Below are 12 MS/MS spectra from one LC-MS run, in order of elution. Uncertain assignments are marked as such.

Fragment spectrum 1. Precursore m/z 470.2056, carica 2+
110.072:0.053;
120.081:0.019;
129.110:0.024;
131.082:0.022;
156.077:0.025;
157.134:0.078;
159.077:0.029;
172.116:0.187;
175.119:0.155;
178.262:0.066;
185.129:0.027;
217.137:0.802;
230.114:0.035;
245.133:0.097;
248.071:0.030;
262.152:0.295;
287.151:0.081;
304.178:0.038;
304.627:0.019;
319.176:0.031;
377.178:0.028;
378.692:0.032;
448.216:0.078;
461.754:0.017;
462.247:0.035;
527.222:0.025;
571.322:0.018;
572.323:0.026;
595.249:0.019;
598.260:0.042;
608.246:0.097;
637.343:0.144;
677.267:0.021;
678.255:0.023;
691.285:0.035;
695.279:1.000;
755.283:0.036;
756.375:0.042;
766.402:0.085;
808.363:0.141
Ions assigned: 175.12 y1, 217.14 a2, 245.13 b2, 248.07 SC(cam) internal, 262.15 y2, 304.63 y5^2, 377.18 y3, 448.22 y4, 608.25 y5, 677.27 y6-H2O, 678.26 b6, 695.28 y6, 808.36 y7
Assignment: MISC(cam)ADSR
Assignment confidence: 99%
Also possible: nothing close
Error: +1.8 ppm; Order not shown by the fragments: none

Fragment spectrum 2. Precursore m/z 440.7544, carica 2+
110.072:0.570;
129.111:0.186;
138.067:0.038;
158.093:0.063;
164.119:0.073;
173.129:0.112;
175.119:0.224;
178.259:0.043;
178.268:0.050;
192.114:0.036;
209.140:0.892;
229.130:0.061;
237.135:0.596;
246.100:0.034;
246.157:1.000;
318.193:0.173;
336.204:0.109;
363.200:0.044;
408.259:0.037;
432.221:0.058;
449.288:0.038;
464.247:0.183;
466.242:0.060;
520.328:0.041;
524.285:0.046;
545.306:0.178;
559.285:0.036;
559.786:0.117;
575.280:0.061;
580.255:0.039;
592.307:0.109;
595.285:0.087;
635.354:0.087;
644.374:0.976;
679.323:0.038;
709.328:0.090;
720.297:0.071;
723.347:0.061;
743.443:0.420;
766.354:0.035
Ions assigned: 110.07 H immonium, 158.09 y1-NH3, 175.12 y1, 209.14 a2, 229.13 y2-NH3, 237.14 b2, 246.16 y2, 318.19 b3-H2O, 336.20 b3, 432.22 y4, 449.29 b4, 520.33 b5, 545.31 y5, 635.35 b6, 644.37 y6, 743.44 y7
Assignment: HVVLADAR
Assignment confidence: 99%
Also possible: nothing close
Error: +1.8 ppm; Order not shown by the fragments: none

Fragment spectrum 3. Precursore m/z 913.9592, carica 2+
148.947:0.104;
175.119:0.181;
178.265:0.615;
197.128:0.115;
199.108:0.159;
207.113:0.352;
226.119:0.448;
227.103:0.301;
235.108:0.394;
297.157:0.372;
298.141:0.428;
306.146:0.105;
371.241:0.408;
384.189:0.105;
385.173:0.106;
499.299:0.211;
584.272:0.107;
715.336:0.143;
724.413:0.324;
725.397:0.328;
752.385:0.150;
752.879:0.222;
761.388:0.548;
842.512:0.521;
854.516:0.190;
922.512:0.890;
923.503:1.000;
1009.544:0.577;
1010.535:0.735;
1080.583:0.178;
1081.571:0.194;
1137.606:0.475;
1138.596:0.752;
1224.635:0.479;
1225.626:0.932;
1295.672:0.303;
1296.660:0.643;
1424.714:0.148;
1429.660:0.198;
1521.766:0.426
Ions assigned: 175.12 y1, 197.13 PV internal, 199.11 PT internal, 207.11 a2, 226.12 PQ internal, 227.10 PQ(deam) internal, 235.11 b2, 298.14 APQ(deam) internal, 306.15 b3, 371.24 y3, 385.17 PQ(deam)AS internal, 499.30 y4, 724.41 y6, 752.39 y15-H2O^2, 752.88 y15-NH3^2, 761.39 y15^2, 922.51 y8, 1009.54 y9, 1080.58 y10, 1137.61 y11, 1224.64 y12, 1295.67 y13, 1424.71 y14, 1521.77 y15
Assignment: AYAPQ(deam)ASGASPTPQQPVR
Assignment confidence: 80%
Also possible: AYAPQASGASPTPQ(deam)QPVR (10%)
Localization is not certain.

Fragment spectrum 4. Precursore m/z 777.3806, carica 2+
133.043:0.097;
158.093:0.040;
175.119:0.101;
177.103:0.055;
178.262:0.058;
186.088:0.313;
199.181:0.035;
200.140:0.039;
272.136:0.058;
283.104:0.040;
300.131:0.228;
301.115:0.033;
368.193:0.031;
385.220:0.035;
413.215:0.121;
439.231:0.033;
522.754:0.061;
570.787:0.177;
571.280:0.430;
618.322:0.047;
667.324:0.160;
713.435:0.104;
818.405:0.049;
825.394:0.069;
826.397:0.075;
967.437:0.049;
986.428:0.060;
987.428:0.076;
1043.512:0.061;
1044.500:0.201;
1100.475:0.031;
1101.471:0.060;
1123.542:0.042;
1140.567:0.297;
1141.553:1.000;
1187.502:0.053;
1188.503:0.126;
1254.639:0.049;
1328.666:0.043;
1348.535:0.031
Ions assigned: 158.09 a2, 175.12 y1, 186.09 b2, 272.14 a3, 283.10 b3-NH3, 300.13 b3, 385.22 a4, 413.22 b4, 522.75 y10^2, 571.28 y11^2, 618.32 y6, 818.41 y8, 1044.50 y10, 1123.54 y11-H2O, 1141.55 y11, 1254.64 y12
Assignment: NANLPPEAQ(deam)ATGVDR
Assignment confidence: 98%
Also possible: nothing close
Error: -1.0 ppm; Order not shown by the fragments: N1-A2, P6-E7, A8-Q9, A10-D14

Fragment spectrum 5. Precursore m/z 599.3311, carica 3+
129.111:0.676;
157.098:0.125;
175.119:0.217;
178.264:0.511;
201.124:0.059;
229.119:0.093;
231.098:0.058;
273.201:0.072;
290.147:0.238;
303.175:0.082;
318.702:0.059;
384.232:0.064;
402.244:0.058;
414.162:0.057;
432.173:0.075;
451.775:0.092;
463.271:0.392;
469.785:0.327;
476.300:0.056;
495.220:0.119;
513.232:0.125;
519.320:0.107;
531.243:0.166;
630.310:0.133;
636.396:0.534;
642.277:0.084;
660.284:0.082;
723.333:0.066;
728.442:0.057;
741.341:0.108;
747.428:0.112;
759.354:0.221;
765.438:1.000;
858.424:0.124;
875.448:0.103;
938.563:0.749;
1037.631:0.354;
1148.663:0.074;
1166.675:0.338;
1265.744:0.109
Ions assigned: 175.12 y1, 728.44 y7
Assignment: RTHGEDLSGLNAVVIGR as its M+2 isotope
Assignment confidence: 55%
Also possible: anything else (45%)

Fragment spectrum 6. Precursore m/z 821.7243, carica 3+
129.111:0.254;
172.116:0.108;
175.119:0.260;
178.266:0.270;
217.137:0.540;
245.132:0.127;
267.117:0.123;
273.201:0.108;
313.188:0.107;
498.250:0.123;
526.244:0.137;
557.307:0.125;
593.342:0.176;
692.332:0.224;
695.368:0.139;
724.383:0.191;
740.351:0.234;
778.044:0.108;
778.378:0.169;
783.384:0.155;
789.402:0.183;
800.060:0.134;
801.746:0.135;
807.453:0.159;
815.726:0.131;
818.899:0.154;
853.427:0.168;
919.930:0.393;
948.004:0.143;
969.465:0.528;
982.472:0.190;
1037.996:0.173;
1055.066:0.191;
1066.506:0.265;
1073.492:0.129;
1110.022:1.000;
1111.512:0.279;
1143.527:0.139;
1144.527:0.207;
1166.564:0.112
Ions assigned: 175.12 y1, 217.14 a2, 245.13 b2, 498.25 a5, 526.24 b5, 593.34 y5, 724.38 y6, 740.35 y19^3, 778.04 y20^3, 778.38 y20^3 M+1, 815.73 p-H2O^3, 853.43 y7, 919.93 y15^2, 969.47 y16^2, 982.47 y8, 1038.00 y17^2, 1066.51 y18^2, 1110.02 y19^2, 1111.51 y9, 1166.56 y20^2
Assignment: MLSGHVNRPC(cam)TVEEEMGITFR
Assignment confidence: 99%
Also possible: nothing close
Error: +0.2 ppm; Order not shown by the fragments: N7-V12, G17-F20

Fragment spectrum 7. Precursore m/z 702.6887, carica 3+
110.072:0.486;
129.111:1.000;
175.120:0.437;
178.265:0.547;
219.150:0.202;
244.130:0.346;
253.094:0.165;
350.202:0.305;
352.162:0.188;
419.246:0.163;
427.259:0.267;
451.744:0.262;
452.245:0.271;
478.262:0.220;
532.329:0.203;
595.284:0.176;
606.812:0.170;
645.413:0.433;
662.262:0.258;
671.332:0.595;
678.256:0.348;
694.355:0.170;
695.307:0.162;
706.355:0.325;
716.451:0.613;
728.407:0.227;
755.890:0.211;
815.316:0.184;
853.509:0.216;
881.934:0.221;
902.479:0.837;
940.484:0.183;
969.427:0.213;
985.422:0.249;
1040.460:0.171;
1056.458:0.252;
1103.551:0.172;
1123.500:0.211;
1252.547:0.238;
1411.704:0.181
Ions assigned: 110.07 H immonium, 175.12 y1, 244.13 b3, 253.09 DH internal, 352.16 VDH internal, 419.25 y3, 427.26 y7^2, 532.33 y4, 595.28 b6, 645.41 y5, 694.36 b7, 695.31 b13^2, 706.36 y12^2, 716.45 y6, 755.89 y13^2, 853.51 y7, 881.93 y15^2, 1123.50 b11, 1252.55 b12, 1411.70 y12
Assignment: SGVVDHVAENDEHALLLMR as its M+1 isotope
Assignment confidence: 99%
Also possible: nothing close
Order not shown by the fragments: S1-V3, D5-H6, A8-D11, L17-M18

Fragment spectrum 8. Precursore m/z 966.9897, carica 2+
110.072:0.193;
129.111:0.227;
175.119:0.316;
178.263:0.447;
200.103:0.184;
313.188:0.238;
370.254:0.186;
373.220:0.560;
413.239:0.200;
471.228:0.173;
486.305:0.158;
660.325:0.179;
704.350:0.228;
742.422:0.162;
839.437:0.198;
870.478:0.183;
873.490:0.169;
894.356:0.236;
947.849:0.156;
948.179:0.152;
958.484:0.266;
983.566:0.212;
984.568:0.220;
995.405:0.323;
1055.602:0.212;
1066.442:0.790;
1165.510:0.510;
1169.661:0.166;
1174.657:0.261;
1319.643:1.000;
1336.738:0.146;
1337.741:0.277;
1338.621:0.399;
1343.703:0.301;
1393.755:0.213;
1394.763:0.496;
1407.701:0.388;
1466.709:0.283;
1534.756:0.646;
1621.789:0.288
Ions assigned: 175.12 y1, 373.22 y3, 486.31 y4, 742.42 y6, 870.48 y7, 983.57 y8, 984.57 y8 M+1, 1336.74 y12, 1337.74 y12 M+1, 1393.76 y13, 1394.76 y13 M+1
Assignment: EVYM(ox)GPANALQQQLPTR as its M+1 isotope
Assignment confidence: 99%
Also possible: nothing close
Order not shown by the fragments: E1-M4, P6-A9, P15-T16

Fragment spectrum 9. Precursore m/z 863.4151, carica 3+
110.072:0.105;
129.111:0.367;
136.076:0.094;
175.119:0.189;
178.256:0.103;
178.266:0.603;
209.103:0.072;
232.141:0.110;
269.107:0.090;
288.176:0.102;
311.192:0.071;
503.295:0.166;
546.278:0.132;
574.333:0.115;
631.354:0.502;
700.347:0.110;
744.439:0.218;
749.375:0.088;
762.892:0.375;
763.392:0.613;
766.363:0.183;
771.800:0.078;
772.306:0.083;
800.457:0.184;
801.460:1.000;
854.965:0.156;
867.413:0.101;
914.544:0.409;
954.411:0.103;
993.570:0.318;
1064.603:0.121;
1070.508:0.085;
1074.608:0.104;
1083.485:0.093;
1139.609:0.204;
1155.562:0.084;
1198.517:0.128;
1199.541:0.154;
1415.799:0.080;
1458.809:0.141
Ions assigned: 136.08 Y immonium, 175.12 y1, 232.14 y2, 503.30 y5, 546.28 b4, 574.33 y6, 631.35 y7, 744.44 y8, 766.36 b6, 771.80 b13-H2O^2, 772.31 b13-H2O^2 M+1, 801.46 y9, 867.41 b7, 914.54 y10, 1083.49 b9, 1198.52 b10
Assignment: RNFQGYTTDDC(cam)DSLIGLGASAIGR as its M+1 isotope
Assignment confidence: 99%
Also possible: nothing close
Order not shown by the fragments: R1-Q4, G5-Y6, T8-D9, C11-L14, S20-I22

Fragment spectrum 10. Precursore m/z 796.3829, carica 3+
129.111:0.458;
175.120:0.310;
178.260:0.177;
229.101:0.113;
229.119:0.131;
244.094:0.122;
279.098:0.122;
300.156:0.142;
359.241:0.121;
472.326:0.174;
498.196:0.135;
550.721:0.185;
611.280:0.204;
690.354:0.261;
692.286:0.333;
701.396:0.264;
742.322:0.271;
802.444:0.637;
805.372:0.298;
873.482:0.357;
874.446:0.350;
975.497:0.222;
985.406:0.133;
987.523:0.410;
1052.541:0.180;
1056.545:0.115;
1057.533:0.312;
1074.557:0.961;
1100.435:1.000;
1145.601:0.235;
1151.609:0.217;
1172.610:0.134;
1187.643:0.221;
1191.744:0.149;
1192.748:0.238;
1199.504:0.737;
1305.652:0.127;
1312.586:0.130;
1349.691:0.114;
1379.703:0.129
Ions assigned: 175.12 y1, 229.12 DL internal, 244.09 N(deam)GA internal, 300.16 DLA internal, 359.24 y3, 472.33 y4, 498.20 b5, 550.72 b11^2, 611.28 b6, 701.40 y6, 742.32 b7, 802.44 y7, 873.48 y8, 985.41 b10, 987.52 y9, 1056.55 y10-H2O, 1057.53 y10-NH3, 1074.56 y10, 1100.44 b11, 1187.64 y11, 1199.50 b12, 1312.59 b13
Assignment: DTSGHIMN(deam)GADVISNATNDLALR as its M+1 isotope
Assignment confidence: 90%
Also possible: nothing close
Order not shown by the fragments: D1-H5, N8-A10, N18-D19, A21-L22

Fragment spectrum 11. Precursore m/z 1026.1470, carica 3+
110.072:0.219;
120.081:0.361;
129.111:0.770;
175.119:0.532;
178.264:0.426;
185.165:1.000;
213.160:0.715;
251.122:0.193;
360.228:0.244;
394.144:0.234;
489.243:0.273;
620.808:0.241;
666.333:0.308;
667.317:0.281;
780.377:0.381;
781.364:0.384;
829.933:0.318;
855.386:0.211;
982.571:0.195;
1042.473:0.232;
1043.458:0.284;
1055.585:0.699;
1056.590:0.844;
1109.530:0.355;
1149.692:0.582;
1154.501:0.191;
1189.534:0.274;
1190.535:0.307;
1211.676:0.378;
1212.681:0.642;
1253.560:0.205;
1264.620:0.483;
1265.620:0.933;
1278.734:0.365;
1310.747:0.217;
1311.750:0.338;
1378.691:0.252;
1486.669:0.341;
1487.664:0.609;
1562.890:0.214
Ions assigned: 110.07 H immonium, 120.08 F immonium, 175.12 y1, 185.17 a2, 213.16 b2, 360.23 b3, 394.14 FMD internal, 666.33 y5, 780.38 y6, 1042.47 y8, 1189.53 y9, 1190.54 y9 M+1, 1486.67 y12, 1487.66 y12 M+1
Assignment: VIFMDQGQIVEQNSPAEFFDNPQHER as its M+1 isotope
Assignment confidence: 60%
Also possible: VIFMDQGQIVEQNSPAEFFDN(deam)PQHER (10%); VIFMDQGQIVEQNSPAEFFDNPQ(deam)HER (5%); anything else (25%)

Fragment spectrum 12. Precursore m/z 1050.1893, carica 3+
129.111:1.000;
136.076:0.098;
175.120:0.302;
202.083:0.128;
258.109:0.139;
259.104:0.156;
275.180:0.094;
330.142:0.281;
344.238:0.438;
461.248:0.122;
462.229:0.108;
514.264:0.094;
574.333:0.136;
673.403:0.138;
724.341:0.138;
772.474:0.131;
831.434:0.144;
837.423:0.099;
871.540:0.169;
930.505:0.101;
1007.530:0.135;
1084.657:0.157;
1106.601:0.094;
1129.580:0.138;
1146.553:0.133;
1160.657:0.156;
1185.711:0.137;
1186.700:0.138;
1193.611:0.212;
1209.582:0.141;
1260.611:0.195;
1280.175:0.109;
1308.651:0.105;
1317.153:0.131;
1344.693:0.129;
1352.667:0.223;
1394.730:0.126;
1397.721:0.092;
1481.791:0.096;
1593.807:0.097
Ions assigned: 136.08 Y immonium, 175.12 y1, 202.08 b2, 259.10 b3, 330.14 b4, 461.25 y5, 514.26 b6, 574.33 y6, 673.40 y7, 772.47 y8, 871.54 y9, 1084.66 y12
Assignment: NSGAIAIVEGVGDHGC(cam)EYMTGGVVVVLGATGR as its M+3 isotope
Assignment confidence: 90%
Also possible: nothing close
Order not shown by the fragments: N1-S2, I5-A6, I7-T20, G21-V23, G28-G31

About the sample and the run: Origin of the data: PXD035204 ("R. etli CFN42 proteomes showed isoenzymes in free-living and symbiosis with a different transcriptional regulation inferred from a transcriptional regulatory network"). Sample species: Rhizobium etli CFN 42. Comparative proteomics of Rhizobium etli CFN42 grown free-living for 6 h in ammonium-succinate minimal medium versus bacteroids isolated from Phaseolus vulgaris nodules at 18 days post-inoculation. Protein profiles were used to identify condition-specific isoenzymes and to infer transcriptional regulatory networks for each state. The sample: strain: CFN42; material: free-living cells; setting: free-living culture; time: 6 h growth; medium: minimal medium with ammonium chloride and succinate. Digest: trypsin. The instrument in this experiment was LTQ; ions were fragmented by HCD.